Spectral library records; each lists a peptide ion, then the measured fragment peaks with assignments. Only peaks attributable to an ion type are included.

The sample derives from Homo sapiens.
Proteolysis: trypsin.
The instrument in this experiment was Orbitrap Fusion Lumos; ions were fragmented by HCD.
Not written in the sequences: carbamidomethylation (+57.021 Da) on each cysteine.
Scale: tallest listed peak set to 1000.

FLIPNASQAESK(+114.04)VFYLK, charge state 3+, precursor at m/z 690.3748
BEGIN PEAKS
233.1649 686 = a2
261.1602 952 = b2
283.1408 237 = int(PNA)
570.3300 231 = y4
669.3934 190 = y5
848.4400 1000 = y14^2
904.9916 157 = y15^2
998.5686 174 = y7
1127.6144 172 = y8
1198.6447 176 = y9
1413.7496 219 = y11
END PEAKS
Reliability: very strong, 99%